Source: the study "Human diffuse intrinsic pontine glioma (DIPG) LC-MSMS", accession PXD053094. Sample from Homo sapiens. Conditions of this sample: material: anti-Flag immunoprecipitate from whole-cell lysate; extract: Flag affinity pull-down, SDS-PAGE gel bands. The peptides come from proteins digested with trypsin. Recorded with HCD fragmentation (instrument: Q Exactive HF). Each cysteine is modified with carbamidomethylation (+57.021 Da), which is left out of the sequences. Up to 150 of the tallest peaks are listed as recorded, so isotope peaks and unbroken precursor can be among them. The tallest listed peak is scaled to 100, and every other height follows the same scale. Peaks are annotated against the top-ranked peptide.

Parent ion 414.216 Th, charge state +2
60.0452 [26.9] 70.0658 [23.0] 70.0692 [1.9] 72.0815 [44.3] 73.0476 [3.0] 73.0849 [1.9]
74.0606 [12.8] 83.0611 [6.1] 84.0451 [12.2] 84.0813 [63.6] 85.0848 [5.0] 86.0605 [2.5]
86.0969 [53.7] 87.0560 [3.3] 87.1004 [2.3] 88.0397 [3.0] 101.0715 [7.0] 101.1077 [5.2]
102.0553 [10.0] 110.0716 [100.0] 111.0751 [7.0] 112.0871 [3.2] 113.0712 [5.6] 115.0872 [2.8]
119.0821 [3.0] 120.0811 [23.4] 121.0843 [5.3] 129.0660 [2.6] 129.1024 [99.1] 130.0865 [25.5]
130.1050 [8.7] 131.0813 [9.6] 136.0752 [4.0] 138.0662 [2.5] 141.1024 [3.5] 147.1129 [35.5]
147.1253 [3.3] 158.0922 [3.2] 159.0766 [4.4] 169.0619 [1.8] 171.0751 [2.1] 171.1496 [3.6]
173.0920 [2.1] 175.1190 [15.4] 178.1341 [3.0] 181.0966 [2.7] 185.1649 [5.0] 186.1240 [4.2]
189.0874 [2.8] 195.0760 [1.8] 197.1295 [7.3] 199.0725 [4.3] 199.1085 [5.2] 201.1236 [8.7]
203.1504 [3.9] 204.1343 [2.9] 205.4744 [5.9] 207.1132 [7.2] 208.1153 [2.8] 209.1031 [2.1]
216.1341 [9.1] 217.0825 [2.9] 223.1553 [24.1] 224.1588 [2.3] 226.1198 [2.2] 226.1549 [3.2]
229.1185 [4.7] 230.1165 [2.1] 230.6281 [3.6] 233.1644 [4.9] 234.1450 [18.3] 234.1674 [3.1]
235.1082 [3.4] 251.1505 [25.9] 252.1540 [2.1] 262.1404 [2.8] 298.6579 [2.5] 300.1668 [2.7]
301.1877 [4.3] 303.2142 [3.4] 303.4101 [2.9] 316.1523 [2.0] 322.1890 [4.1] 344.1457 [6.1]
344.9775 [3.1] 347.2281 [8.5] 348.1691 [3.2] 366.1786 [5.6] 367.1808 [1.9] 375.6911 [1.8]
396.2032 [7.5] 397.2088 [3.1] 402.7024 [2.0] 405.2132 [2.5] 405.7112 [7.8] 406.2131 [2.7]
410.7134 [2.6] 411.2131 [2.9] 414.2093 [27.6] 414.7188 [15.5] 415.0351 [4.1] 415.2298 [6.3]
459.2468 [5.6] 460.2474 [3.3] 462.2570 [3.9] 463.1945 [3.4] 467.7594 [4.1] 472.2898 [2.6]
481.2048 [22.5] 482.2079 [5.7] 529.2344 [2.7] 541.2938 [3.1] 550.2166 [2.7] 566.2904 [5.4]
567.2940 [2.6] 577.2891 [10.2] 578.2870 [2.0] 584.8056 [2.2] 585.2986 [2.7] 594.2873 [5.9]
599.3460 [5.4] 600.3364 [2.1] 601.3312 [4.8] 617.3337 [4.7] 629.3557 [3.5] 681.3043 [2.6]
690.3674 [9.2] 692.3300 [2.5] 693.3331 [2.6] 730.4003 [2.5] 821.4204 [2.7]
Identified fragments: 147.1129 is y1 +K | 234.1450 is y2 +S | 347.2281 is y3 +L | 462.2570 is y4 +D | 577.2891 is y5 +D | 690.3674 is y6 +L | 251.1505 is b2 +HL | 366.1786 is b3 +D | 481.2048 is b4 +D | 594.2873 is b5 +L | 129.1024 is y1-H2O | 130.0865 is y1-NH3 | 216.1341 is y2-H2O | 348.1691 is b3-H2O | 463.1945 is b4-H2O | 223.1553 is a2 | 566.2904 is a5 | 405.2132 is p-H2O^2 | 316.1523 is internal DLS | 344.1457 is internal LDD | 60.0452 is imm. S | 84.0813 is imm. K-NH3 | 86.0969 is imm. L/I | 88.0397 is imm. D | 101.1077 is imm. K | 110.0716 is imm. H | 85.0848 is imm. K-NH3 isotope | 87.1004 is imm. L/I isotope | 111.0751 is imm. H isotope | 130.1050 is y1-H2O isotope | 224.1588 is a2 isotope | 252.1540 is b2 isotope | 367.1808 is b3 isotope | 482.2079 is b4 isotope | 567.2940 is a5 isotope | 578.2870 is y5 isotope
Peptide: HLDDLSK
Probability: 99%
Chemical formula: C35H58N10O13
Monoisotopic mass: 826.4185 Da
Explained intensity: 55%
Cleavages seen: 6 of 6
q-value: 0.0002
Species: Homo sapiens
Precursor neutral mass: 826.417 Da
Stretches of unproven order: none